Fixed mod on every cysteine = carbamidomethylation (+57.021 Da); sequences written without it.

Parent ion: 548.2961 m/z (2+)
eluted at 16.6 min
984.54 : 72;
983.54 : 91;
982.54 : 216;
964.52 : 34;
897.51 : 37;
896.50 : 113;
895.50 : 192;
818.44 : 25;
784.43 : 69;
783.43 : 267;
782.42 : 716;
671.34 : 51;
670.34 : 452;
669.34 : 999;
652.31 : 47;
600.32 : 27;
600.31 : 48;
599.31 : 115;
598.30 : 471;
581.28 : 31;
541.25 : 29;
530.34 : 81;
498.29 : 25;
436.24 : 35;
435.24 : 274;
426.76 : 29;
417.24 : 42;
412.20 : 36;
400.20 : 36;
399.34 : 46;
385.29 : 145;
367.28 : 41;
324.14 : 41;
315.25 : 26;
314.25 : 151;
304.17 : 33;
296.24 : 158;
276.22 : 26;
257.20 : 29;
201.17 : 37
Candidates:
* LSLLAYCQK (firm)
Precursor mass error: -1.6 ppm
Matched intensity: 84%
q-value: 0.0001
From protein: Protein SYG1 (SYG1, P40528)
Residues: 196-204
Organism: Saccharomyces cerevisiae
Neutral mass: 1094.578 Da
Residues whose order the peaks leave open: C7-K9
Fragment ions:
* 201.17 = b2
* 257.20 = y2-18
* 296.24 = b3-18
* 314.25 = b3
* 399.34 = a4
* 417.24 = y3-18
* 435.24 = y3
* 436.24 = y3+i
* 498.29 = b5
* 581.28 = y4-17
* 598.30 = y4
* 599.31 = y4+i
* 652.31 = y5-17
* 669.34 = y5
* 670.34 = y5+i
* 782.42 = y6
* 783.43 = y6+i
* 895.50 = y7
* 896.50 = y7+i
* 964.52 = y8-18
* 982.54 = y8
* 983.54 = y8+i

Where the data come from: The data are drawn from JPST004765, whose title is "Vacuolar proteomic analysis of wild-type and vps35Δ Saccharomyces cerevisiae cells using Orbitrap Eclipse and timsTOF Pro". The sample was obtained from Saccharomyces cerevisiae. The sample: strain: BY4741; material: isolated vacuoles; genotype: vps35 deletion; time: stationary phase. Digestion: trypsin. Expect fragment mass errors of up to 0.5 m/z.